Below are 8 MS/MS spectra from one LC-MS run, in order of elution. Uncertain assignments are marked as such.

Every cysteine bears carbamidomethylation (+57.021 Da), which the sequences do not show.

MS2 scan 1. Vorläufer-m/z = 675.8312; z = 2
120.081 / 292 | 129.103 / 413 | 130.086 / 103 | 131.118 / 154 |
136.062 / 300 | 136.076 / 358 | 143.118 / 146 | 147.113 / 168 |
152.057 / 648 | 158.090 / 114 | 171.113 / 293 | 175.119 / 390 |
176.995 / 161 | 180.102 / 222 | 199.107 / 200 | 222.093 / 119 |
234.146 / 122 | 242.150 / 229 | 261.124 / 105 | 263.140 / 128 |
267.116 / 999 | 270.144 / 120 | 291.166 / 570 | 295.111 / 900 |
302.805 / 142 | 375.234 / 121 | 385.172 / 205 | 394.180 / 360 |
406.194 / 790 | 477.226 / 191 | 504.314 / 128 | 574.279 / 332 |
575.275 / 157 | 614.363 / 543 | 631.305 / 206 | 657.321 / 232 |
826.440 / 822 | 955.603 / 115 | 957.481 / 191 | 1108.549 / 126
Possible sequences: {"MYVMPDASPIAR": "90%"}
PTMs: none
Theoretical neutral mass: 1349.6472 Da
Fragment matches:
120.081 / 292 = ? | 129.103 / 413 = ? | 130.086 / 103 = ? | 131.118 / 154 = ? |
136.062 / 300 = ? | 136.076 / 358 = imm Y | 143.118 / 146 = ? | 147.113 / 168 = ? |
152.057 / 648 = ? | 158.090 / 114 = y1-NH3 | 171.113 / 293 = ? | 175.119 / 390 = y1 |
176.995 / 161 = ? | 180.102 / 222 = ? | 199.107 / 200 = ? | 222.093 / 119 = ? |
234.146 / 122 = ? | 242.150 / 229 = ? | 261.124 / 105 = ? | 263.140 / 128 = ? |
267.116 / 999 = a2 | 270.144 / 120 = ? | 291.166 / 570 = ? | 295.111 / 900 = b2 |
302.805 / 142 = ? | 375.234 / 121 = ? | 385.172 / 205 = ? | 394.180 / 360 = b3 |
406.194 / 790 = ? | 477.226 / 191 = ? | 504.314 / 128 = ? | 574.279 / 332 = ? |
575.275 / 157 = ? | 614.363 / 543 = y6 | 631.305 / 206 = ? | 657.321 / 232 = ? |
826.440 / 822 = y8 | 955.603 / 115 = ? | 957.481 / 191 = y9 | 1108.549 / 126 = ?

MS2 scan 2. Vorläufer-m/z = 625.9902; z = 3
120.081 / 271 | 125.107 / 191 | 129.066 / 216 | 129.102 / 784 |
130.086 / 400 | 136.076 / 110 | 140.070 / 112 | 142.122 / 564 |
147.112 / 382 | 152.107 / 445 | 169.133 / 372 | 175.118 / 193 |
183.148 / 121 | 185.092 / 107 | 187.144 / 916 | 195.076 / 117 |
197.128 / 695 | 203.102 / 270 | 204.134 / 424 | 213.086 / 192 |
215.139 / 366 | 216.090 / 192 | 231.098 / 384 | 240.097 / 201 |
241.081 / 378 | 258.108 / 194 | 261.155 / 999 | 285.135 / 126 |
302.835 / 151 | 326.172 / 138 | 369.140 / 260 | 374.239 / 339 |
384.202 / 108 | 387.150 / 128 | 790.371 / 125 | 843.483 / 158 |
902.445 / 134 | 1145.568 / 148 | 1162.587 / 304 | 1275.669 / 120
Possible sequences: {"LTEEQLNNFRQEIGGK": "90%"}
PTMs: none
Theoretical neutral mass: 1874.9486 Da
Fragment matches:
120.081 / 271 = imm F | 125.107 / 191 = ? | 129.066 / 216 = ? | 129.102 / 784 = y1-H2O |
130.086 / 400 = y1-NH3 | 136.076 / 110 = ? | 140.070 / 112 = ? | 142.122 / 564 = ? |
147.112 / 382 = y1 | 152.107 / 445 = ? | 169.133 / 372 = ? | 175.118 / 193 = ? |
183.148 / 121 = ? | 185.092 / 107 = ? | 187.144 / 916 = a2 | 195.076 / 117 = ? |
197.128 / 695 = b2-H2O | 203.102 / 270 = int(TE-CO) | 204.134 / 424 = y2 | 213.086 / 192 = int(TE-H2O) |
215.139 / 366 = b2 | 216.090 / 192 = ? | 231.098 / 384 = int(TE) | 240.097 / 201 = int(EQ-H2O) |
241.081 / 378 = ? | 258.108 / 194 = int(EQ) | 261.155 / 999 = y3 | 285.135 / 126 = ? |
302.835 / 151 = ? | 326.172 / 138 = b3-H2O | 369.140 / 260 = int(EEQ-H2O) | 374.239 / 339 = y4 |
384.202 / 108 = ? | 387.150 / 128 = int(EEQ) | 790.371 / 125 = ? | 843.483 / 158 = ? |
902.445 / 134 = ? | 1145.568 / 148 = y10-NH3 | 1162.587 / 304 = y10 | 1275.669 / 120 = y11

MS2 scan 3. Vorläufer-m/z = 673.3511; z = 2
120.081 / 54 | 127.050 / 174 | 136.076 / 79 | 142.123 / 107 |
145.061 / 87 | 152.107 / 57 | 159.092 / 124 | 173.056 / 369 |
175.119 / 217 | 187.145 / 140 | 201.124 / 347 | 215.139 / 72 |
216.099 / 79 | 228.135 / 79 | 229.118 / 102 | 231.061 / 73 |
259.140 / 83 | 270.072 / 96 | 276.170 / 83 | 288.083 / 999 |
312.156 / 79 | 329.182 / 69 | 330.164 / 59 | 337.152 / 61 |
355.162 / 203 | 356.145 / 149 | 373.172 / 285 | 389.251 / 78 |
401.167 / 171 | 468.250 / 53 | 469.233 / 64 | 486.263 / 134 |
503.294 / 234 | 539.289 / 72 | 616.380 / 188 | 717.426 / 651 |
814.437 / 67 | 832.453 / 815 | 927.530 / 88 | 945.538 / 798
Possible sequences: {"GDDILDTINLTR": "99%"}
PTMs: none
Theoretical neutral mass: 1344.6885 Da
Fragment matches:
120.081 / 54 = ? | 127.050 / 174 = ? | 136.076 / 79 = ? | 142.123 / 107 = ? |
145.061 / 87 = a2 | 152.107 / 57 = ? | 159.092 / 124 = ? | 173.056 / 369 = b2 |
175.119 / 217 = y1 | 187.145 / 140 = int(TI-CO) | 201.124 / 347 = int(DI-CO) | 215.139 / 72 = int(TI) |
216.099 / 79 = ? | 228.135 / 79 = int(IN) | 229.118 / 102 = int(DI) | 231.061 / 73 = int(DD) |
259.140 / 83 = y2-NH3 | 270.072 / 96 = b3-H2O | 276.170 / 83 = y2 | 288.083 / 999 = b3 |
312.156 / 79 = int(LDT-H2O) | 329.182 / 69 = int(TIN) | 330.164 / 59 = int(LDT) | 337.152 / 61 = ? |
355.162 / 203 = ? | 356.145 / 149 = ? | 373.172 / 285 = a4 | 389.251 / 78 = y3 |
401.167 / 171 = b4 | 468.250 / 53 = ? | 469.233 / 64 = ? | 486.263 / 134 = y4-NH3 |
503.294 / 234 = y4 | 539.289 / 72 = ? | 616.380 / 188 = y5 | 717.426 / 651 = y6 |
814.437 / 67 = y7-H2O | 832.453 / 815 = y7 | 927.530 / 88 = y8-H2O | 945.538 / 798 = y8

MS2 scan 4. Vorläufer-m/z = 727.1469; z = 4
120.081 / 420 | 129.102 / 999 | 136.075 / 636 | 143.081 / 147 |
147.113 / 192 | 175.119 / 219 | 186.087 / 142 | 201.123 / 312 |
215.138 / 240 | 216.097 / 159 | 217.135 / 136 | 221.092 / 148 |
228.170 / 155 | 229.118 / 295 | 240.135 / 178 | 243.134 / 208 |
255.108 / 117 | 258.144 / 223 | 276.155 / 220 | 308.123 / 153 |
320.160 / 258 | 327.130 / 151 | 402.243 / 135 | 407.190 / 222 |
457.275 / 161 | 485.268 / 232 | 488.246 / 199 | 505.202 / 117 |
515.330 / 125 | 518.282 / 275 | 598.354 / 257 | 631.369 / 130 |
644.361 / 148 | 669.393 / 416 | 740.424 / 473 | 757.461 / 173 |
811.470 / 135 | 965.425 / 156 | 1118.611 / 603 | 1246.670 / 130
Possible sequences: {"KENIIAAAQSGASGYVVKPFTAAILEEK": "90%"}
PTMs: none
Theoretical neutral mass: 2904.5597 Da
Fragment matches:
120.081 / 420 = imm F | 129.102 / 999 = y1-H2O | 136.075 / 636 = imm Y | 143.081 / 147 = int(AA) |
147.113 / 192 = y1 | 175.119 / 219 = ? | 186.087 / 142 = ? | 201.123 / 312 = ? |
215.138 / 240 = int(LE-CO) | 216.097 / 159 = int(QS) | 217.135 / 136 = ? | 221.092 / 148 = int(GY) |
228.170 / 155 = int(VK) | 229.118 / 295 = ? | 240.135 / 178 = b2-H2O | 243.134 / 208 = int(LE) |
255.108 / 117 = ? | 258.144 / 223 = b2 | 276.155 / 220 = y2 | 308.123 / 153 = int(SGY) |
320.160 / 258 = int(GYV) | 327.130 / 151 = ? | 402.243 / 135 = ? | 407.190 / 222 = int(SGYV) |
457.275 / 161 = a4 | 485.268 / 232 = b4 | 488.246 / 199 = int(PFTAA) | 505.202 / 117 = ? |
515.330 / 125 = ? | 518.282 / 275 = y4 | 598.354 / 257 = b5 | 631.369 / 130 = y5 |
644.361 / 148 = ? | 669.393 / 416 = b6 | 740.424 / 473 = b7 | 757.461 / 173 = ? |
811.470 / 135 = b8 | 965.425 / 156 = ? | 1118.611 / 603 = y10 | 1246.670 / 130 = ?

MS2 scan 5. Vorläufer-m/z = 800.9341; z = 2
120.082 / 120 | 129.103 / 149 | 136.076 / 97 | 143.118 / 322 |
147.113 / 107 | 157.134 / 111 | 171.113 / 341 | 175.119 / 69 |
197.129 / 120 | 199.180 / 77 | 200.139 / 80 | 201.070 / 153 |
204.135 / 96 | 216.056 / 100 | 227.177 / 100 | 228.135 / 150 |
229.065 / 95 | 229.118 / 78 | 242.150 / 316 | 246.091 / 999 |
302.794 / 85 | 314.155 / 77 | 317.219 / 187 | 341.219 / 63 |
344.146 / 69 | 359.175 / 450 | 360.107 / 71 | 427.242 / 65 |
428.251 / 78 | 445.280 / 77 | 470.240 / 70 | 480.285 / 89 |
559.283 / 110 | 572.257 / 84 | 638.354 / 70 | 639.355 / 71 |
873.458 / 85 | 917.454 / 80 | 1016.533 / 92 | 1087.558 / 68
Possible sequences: {"MNILLVEDDLQLGK": "99%"}
PTMs: none
Theoretical neutral mass: 1599.8542 Da
Fragment matches:
120.082 / 120 = ? | 129.103 / 149 = y1-H2O | 136.076 / 97 = ? | 143.118 / 322 = ? |
147.113 / 107 = y1 | 157.134 / 111 = ? | 171.113 / 341 = ? | 175.119 / 69 = ? |
197.129 / 120 = ? | 199.180 / 77 = ? | 200.139 / 80 = ? | 201.070 / 153 = ? |
204.135 / 96 = y2 | 216.056 / 100 = ? | 227.177 / 100 = ? | 228.135 / 150 = ? |
229.065 / 95 = b2-NH3 | 229.118 / 78 = ? | 242.150 / 316 = ? | 246.091 / 999 = b2 |
302.794 / 85 = ? | 314.155 / 77 = ? | 317.219 / 187 = y3 | 341.219 / 63 = int(NIL) |
344.146 / 69 = int(VED) | 359.175 / 450 = b3 | 360.107 / 71 = int(EDD) | 427.242 / 65 = ? |
428.251 / 78 = y4-NH3 | 445.280 / 77 = y4 | 470.240 / 70 = ? | 480.285 / 89 = ? |
559.283 / 110 = ? | 572.257 / 84 = ? | 638.354 / 70 = ? | 639.355 / 71 = ? |
873.458 / 85 = ? | 917.454 / 80 = y8 | 1016.533 / 92 = y9 | 1087.558 / 68 = ?

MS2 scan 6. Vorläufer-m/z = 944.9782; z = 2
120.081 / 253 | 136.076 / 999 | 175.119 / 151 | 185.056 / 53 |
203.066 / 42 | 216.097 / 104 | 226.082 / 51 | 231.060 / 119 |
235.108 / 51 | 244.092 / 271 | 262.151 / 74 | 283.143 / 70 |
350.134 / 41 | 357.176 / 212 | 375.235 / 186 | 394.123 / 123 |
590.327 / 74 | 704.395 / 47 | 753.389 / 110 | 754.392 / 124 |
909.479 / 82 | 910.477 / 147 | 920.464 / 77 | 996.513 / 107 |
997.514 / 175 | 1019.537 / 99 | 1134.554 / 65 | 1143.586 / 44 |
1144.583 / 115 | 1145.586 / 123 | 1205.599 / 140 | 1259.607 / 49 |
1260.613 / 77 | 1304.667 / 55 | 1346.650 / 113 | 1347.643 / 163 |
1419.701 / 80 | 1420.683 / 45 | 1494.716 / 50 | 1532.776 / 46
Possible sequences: {"NELLDVADVSETIDSIR": "99%"}
PTMs: none
Theoretical neutral mass: 1887.9426 Da
Fragment matches:
120.081 / 253 = ? | 136.076 / 999 = ? | 175.119 / 151 = y1 | 185.056 / 53 = ? |
203.066 / 42 = ? | 216.097 / 104 = a2 | 226.082 / 51 = b2-H2O | 231.060 / 119 = ? |
235.108 / 51 = ? | 244.092 / 271 = b2 | 262.151 / 74 = ? | 283.143 / 70 = ? |
350.134 / 41 = ? | 357.176 / 212 = b3 | 375.235 / 186 = y3 | 394.123 / 123 = ? |
590.327 / 74 = ? | 704.395 / 47 = y6 | 753.389 / 110 = ? | 754.392 / 124 = ? |
909.479 / 82 = ? | 910.477 / 147 = ? | 920.464 / 77 = y8 | 996.513 / 107 = ? |
997.514 / 175 = ? | 1019.537 / 99 = y9 | 1134.554 / 65 = y10 | 1143.586 / 44 = ? |
1144.583 / 115 = ? | 1145.586 / 123 = ? | 1205.599 / 140 = y11 | 1259.607 / 49 = ? |
1260.613 / 77 = ? | 1304.667 / 55 = y12 | 1346.650 / 113 = ? | 1347.643 / 163 = ? |
1419.701 / 80 = y13 | 1420.683 / 45 = ? | 1494.716 / 50 = ? | 1532.776 / 46 = y14

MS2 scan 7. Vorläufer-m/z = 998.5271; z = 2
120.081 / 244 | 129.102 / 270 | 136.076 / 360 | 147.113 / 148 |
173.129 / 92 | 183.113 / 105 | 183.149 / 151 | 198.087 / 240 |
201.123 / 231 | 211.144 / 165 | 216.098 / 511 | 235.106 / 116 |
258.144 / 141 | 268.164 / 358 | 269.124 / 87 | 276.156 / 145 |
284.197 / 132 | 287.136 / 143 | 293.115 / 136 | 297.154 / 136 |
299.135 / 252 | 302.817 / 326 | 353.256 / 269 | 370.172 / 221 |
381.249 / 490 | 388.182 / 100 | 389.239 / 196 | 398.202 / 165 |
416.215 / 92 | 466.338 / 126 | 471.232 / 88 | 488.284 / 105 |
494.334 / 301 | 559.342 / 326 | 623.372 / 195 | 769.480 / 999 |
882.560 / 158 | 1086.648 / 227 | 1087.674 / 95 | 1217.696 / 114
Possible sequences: {"VTNTAYEMGFLPLGLIEK": "99%"}
PTMs: none
Theoretical neutral mass: 1995.0387 Da
Fragment matches:
120.081 / 244 = imm F | 129.102 / 270 = y1-H2O | 136.076 / 360 = imm Y | 147.113 / 148 = y1 |
173.129 / 92 = a2 | 183.113 / 105 = b2-H2O | 183.149 / 151 = int(LP-CO) | 198.087 / 240 = int(TN-H2O) |
201.123 / 231 = b2 | 211.144 / 165 = int(LP) | 216.098 / 511 = int(TN) | 235.106 / 116 = int(AY) |
258.144 / 141 = y2-H2O | 268.164 / 358 = int(PLG) | 269.124 / 87 = int(NTA-H2O) | 276.156 / 145 = y2 |
284.197 / 132 = int(LGL) | 287.136 / 143 = int(NTA) | 293.115 / 136 = int(YE) | 297.154 / 136 = b3-H2O |
299.135 / 252 = ? | 302.817 / 326 = ? | 353.256 / 269 = ? | 370.172 / 221 = ? |
381.249 / 490 = int(LPLG) | 388.182 / 100 = int(TNTA) | 389.239 / 196 = y3 | 398.202 / 165 = b4-H2O |
416.215 / 92 = b4 | 466.338 / 126 = ? | 471.232 / 88 = ? | 488.284 / 105 = ? |
494.334 / 301 = int(PLGLI) | 559.342 / 326 = y5 | 623.372 / 195 = int(PLGLIE) | 769.480 / 999 = y7 |
882.560 / 158 = y8 | 1086.648 / 227 = y10 | 1087.674 / 95 = ? | 1217.696 / 114 = y11

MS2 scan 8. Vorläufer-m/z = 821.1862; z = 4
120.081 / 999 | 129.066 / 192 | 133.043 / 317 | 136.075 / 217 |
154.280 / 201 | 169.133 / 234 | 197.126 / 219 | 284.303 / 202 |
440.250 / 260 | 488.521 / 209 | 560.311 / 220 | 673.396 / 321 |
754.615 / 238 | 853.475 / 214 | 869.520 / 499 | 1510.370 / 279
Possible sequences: {"LPTQLVIATFGDHELLDFLECPVLSVAQR": "60%", "something unlisted": "40%"}
Fragment matches:
120.081 / 999 = imm F | 129.066 / 192 = ? | 133.043 / 317 = imm C(cam) | 136.075 / 217 = ? |
154.280 / 201 = ? | 169.133 / 234 = int(PV-CO) | 197.126 / 219 = int(PV) | 284.303 / 202 = ? |
440.250 / 260 = b4 | 488.521 / 209 = ? | 560.311 / 220 = y5 | 673.396 / 321 = y6 |
754.615 / 238 = ? | 853.475 / 214 = ? | 869.520 / 499 = y8 | 1510.370 / 279 = ?

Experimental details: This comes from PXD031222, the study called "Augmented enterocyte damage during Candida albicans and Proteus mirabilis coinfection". Organisms in this study: Candida albicans and Proteus mirabilis HI4320. Recorded for this sample: strain: HI4320; medium: KBM cell culture medium; treatment: none (unconditioned medium); time: 5 h. The protease used was trypsin. Measurements were performed with Q Exactive HF as the instrument.